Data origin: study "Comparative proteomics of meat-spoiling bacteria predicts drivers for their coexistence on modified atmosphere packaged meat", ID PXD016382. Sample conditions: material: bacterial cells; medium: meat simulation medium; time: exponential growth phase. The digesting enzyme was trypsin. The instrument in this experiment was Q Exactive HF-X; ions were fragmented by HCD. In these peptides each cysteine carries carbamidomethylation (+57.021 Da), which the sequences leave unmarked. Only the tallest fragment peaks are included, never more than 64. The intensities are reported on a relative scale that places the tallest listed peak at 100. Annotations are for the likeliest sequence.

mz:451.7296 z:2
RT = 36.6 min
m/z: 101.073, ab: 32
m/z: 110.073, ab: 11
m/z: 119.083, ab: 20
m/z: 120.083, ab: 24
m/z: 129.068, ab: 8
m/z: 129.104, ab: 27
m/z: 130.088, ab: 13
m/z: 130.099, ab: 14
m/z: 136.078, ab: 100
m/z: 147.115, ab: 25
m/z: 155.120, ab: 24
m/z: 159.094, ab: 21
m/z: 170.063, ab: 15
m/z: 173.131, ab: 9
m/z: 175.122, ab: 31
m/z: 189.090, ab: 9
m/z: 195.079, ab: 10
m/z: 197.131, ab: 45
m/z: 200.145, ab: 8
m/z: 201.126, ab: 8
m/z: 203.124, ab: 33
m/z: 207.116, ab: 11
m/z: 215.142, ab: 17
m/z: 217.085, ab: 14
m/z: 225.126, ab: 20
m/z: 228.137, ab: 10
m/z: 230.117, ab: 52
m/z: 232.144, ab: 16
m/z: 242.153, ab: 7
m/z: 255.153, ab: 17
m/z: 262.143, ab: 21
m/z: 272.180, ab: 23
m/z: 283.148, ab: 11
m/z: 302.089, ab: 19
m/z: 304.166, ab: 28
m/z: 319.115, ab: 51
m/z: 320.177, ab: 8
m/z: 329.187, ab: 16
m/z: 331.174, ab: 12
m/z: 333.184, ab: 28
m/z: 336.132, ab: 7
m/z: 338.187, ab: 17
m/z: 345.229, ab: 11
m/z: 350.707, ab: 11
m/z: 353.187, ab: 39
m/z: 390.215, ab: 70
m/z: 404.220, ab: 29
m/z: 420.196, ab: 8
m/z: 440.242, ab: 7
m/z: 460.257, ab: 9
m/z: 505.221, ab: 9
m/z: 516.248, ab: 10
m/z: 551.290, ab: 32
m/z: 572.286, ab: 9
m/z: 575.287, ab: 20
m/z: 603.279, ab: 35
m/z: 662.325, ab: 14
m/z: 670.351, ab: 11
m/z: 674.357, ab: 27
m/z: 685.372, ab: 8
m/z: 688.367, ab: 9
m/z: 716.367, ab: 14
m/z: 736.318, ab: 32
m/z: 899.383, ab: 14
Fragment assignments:
159.094  W immonium
175.122  y1
272.180  a2
304.166  y2
516.248  y4
603.279  y5
716.367  y6
Candidate: WLSPDER (very likely)
Mods: none; Elemental formula: C40H59N11O13; Calculated monoisotopic mass: 901.4294 Da; Cleavages seen: 5 of 6; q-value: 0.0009; Order not fixed by the main ion series: P4-D5